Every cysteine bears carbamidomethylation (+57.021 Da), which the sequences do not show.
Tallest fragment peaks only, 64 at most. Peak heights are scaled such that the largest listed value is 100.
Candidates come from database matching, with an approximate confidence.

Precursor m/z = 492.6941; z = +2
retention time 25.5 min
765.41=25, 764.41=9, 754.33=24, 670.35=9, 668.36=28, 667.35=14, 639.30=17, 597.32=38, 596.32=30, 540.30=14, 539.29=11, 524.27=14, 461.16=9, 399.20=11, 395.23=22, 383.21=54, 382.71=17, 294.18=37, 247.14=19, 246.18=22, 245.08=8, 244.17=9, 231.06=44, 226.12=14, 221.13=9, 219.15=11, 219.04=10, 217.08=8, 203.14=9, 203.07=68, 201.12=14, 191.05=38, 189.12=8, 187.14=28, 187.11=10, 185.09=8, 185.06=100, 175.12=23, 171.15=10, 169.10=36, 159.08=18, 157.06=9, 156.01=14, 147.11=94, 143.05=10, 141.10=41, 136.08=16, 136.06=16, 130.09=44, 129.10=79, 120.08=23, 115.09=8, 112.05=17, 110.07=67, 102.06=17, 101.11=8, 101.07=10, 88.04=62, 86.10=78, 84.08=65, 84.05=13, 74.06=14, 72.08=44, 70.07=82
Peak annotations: 147.11 y1 | 294.18 y2 | 395.23 y3 | 524.27 y4 | 639.30 y5 | 754.33 y6 | 231.06 b2 | 129.10 y1-H2O | 130.09 y1-NH3 | 88.04 a1 | 203.07 a2 | 74.06 Imm-T | 84.05 Imm-E-H2O | 84.08 Imm-K-NH3 | 101.11 Imm-K | 102.06 Imm-E | 120.08 Imm-F
Best match: DDDDETFK
Chance of being right: 99%
Not ruled out: none
Formula: C40H57N9O20
Error: +1.7 ppm
Bonds covered: 6 of 7
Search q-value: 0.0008
Source protein: PERMeable eggshell (perm-4, O44144)

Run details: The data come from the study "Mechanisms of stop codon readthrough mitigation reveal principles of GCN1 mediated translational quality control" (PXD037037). Organisms in this study: Caenorhabditis elegans and Homo sapiens. Proteolysis: trypsin. For these measurements the instrument was Q Exactive HF and fragmentation was done by HCD.